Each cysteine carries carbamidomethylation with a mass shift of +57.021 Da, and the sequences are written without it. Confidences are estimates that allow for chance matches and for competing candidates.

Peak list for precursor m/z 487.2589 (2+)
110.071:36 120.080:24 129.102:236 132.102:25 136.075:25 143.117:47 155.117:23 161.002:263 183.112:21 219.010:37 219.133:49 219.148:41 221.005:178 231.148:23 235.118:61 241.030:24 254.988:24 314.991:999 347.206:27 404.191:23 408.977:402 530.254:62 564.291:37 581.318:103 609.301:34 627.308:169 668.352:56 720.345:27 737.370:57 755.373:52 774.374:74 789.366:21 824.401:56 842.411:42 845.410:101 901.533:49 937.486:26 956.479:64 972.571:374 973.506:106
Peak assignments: {"immonium H": 110.071, "immonium F": 120.080, "y(1)": 132.102, "b(2)-NH3": 183.112, "y(2)": 219.133, "b(3)": 347.206, "y(5)": 530.254, "b(5)-NH3": 564.291, "b(5)": 581.318, "y(6)-H2O": 609.301, "y(6)": 627.308, "b(6)": 668.352, "b(7)-H2O": 737.370, "b(7)": 755.373, "y(7)": 774.374, "b(8)-H2O": 824.401, "b(8)": 842.411, "y(8)": 845.410, "parent": 973.506}
Candidate peptides:
#1 KAFPHSSSL	very strong, 99%
Mods: none
Share of listed intensity explained: 28%
Source protein: Zinc finger protein 440 (ZNF440, Q8IYI8)
Location: 375-383
Neutral mass: 972.503 Da

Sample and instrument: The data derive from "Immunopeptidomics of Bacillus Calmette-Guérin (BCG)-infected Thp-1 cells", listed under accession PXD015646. Sample details: organism: Homo sapiens infected with Mycobacterium bovis BCG; strain: THP-1; material: macrophage-like cells (PMA-differentiated); treatment: infection with BCG-GFP; extract: HLA class I-bound peptides (W6/32 immunoprecipitation); fraction: pooled odd HPLC fractions. Note that the peptides were measured with no protease digestion. Source instrument: Orbitrap Fusion Lumos.